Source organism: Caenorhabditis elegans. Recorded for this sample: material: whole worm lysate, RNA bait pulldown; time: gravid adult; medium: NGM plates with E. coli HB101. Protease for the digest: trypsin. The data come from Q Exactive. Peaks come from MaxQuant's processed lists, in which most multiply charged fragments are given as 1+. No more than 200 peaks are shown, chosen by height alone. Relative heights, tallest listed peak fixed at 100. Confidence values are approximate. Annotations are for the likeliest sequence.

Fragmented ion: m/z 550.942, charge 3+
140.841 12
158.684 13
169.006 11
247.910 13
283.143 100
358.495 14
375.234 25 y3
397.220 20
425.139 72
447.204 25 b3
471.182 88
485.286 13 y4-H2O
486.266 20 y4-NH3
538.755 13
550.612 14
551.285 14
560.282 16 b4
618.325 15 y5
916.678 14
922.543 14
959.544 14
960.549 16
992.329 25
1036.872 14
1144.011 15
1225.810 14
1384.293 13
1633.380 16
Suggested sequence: YPWIISASDDQTVR
Match probability: 90%
Modified residues: none
Elemental formula: C74H111N19O24
Monoisotopic mass: 1649.8049 Da
Share of listed intensity explained: 17%
Bonds covered: 4 of 13
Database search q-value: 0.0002
Protein match: Coatomer subunit alpha (copa-1, Q9N4H7)
Position in protein: 107-120
Organism: Caenorhabditis elegans
Neutral mass: 1649.804 Da
Residues the ladder does not order: Y1-W3, I5-D9, D10-Q11, T12-R14